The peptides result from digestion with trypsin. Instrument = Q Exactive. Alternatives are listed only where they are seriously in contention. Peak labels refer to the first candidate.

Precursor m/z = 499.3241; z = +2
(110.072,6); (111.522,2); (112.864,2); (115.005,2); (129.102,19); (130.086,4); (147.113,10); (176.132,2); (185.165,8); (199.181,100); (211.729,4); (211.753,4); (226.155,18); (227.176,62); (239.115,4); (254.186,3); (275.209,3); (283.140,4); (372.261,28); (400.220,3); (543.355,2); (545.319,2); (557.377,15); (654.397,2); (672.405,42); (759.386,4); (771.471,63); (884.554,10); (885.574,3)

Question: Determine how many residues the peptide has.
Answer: Its length is 9 residues.

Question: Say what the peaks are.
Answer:
147.113 → y1
275.209 → y2
372.261 → y3
557.377 → y5
672.405 → y6
771.471 → y7
884.554 → y8
227.176 → b2
129.102 → y1-H2O
130.086 → y1-NH3
199.181 → a2
226.155 → int(KP)
400.220 → int(VN[Deamidated]GK)

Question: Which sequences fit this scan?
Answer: ILVN[Deamidated]GKPKK
How sure: firm
Alternative assignments: none

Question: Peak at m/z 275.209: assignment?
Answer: m/z 275.209 is assigned as y2, that is, the last 2 residues (KK), charge 1+.

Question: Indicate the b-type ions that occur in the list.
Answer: b2.

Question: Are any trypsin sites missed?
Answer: 1, C-terminal to K8.

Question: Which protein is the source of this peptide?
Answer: Large ribosomal subunit protein bL28 (rpmB, P37807), residues 38 to 46.